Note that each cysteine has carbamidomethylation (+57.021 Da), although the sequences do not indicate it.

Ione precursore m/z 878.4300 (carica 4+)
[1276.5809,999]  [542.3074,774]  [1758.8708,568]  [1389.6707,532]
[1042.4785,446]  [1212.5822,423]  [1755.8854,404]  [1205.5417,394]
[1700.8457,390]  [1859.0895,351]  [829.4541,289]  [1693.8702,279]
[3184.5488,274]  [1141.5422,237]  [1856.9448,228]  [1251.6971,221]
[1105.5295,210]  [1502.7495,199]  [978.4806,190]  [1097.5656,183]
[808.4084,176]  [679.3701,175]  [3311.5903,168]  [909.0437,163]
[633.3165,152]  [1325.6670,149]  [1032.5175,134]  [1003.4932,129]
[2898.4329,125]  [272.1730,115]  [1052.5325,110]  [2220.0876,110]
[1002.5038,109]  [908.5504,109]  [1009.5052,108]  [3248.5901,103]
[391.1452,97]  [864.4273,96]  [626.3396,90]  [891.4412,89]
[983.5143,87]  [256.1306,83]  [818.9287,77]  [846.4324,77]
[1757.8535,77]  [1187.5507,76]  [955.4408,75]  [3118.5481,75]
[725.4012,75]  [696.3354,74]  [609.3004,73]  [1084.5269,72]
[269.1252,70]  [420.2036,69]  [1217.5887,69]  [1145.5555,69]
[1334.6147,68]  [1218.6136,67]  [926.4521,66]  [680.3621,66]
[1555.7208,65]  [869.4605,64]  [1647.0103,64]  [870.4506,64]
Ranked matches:
#1 VVEGTQFECLKDTFVGPTLIAYSM[+15.9949]EHPGAAAR (90%)
Mods: oxidation on M24; Elemental formula: C155H240N40O49S2; Share of listed intensity explained: 54%; Bonds covered: 14 of 31
What each peak is: 256.1306 internal GPT, 542.3074 y_6, 679.3701 y_7, 808.4084 y_8, 891.4412 y_9-CH4SO, 955.4408 y_9, 978.4806 y_10-CH4SO, 1002.5038 y_19++, 1042.4785 y_10, 1052.5325 b_19-H2O++, 1141.5422 y_11-CH4SO, 1205.5417 y_11, 1212.5822 y_12-CH4SO, 1276.5809 y_12, 1325.6670 y_13-CH4SO, 1389.6707 y_13, 1502.7495 y_14, 1693.8702 y_17-CH4SO, 1700.8457 y_16, 1757.8535 y_17, 1856.9448 y_18, 2220.0876 y_21, 3248.5901 y_30-CH4SO

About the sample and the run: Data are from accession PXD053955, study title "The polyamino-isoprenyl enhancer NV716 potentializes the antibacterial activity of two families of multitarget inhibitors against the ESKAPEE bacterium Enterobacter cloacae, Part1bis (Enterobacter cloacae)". The sample was sourced from Enterobacter cloacae. Conditions of this sample: strain: ATCC 23355; material: cell lysate; extract: streptavidin enrichment of click-labelled proteins. The digest was prepared with trypsin. Measurements were performed with Q Exactive Plus as the instrument. Peaks come from MaxQuant's processed lists, in which most multiply charged fragments are given as 1+.